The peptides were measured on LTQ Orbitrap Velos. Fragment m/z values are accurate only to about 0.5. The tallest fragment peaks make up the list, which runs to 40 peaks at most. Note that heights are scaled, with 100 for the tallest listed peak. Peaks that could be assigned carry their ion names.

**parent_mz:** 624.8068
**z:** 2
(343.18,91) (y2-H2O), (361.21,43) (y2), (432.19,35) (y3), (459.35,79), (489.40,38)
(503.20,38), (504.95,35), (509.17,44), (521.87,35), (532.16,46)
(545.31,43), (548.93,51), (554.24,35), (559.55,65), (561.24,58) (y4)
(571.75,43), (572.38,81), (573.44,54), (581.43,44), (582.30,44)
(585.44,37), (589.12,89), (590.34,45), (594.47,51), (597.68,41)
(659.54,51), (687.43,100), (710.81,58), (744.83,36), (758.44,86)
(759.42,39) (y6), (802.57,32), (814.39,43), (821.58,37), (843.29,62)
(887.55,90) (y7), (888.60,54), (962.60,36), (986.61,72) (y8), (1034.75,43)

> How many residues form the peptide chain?
Peptide length = 10 residues.

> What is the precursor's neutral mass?
Computed: 1247.599 Da. Method: (m/z − 1.00728) × 2.

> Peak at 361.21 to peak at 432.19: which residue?
Between the peaks lies a gap of 70.98, matching alanine (A), for which the residue mass is 71.04.

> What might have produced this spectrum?
DFVKVVEAVY[Phospho] (99%)

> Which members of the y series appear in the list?
y2, y3, y4, y6, y7 and y8.